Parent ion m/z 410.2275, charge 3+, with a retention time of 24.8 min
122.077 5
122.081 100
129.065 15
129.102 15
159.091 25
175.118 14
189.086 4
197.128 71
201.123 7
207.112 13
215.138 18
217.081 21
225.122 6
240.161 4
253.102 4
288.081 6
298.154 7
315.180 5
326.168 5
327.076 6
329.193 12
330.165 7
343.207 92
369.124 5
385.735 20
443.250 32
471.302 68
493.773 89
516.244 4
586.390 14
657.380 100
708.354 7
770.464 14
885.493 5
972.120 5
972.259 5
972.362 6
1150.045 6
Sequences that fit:
1) EITDIWKPAR (0.99)
Molecular formula: C56H89N15O16
Calculated mass: 1227.6612 Da
Explained intensity: 65%
Bond coverage: 7 of 9
Precursor neutral mass: 1227.661 Da
Assignments: 159.091 = Imm-W | 175.118 = y1 | 189.086 = int TD-CO | 215.138 = a2 | 217.081 = int TD | 225.122 = b2-H2O | 315.180 = int WK | 326.168 = b3-H2O | 329.193 = y5^2 | 330.165 = int ITD | 343.207 = y3 | 385.735 = y6^2 | 443.250 = y7^2 | 471.302 = y4 | 493.773 = y8^2 | 516.244 = int TDIW | 657.380 = y5 | 770.464 = y6 | 885.493 = y7

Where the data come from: Source organism: Spironucleus salmonicida. The study looks at the endocytic system of Giardia lamblia and related metamonads, including clathrin heavy chain (CHC) and light chain across lineages. For Spironucleus salmonicida, HA-tagged CHC interactors were identified by native (non-cross-linked) co-immunoprecipitation, with co-IPs from non-transgenic wild-type parasites as controls. Protease: trypsin. Analysis was carried out on Orbitrap Fusion Lumos.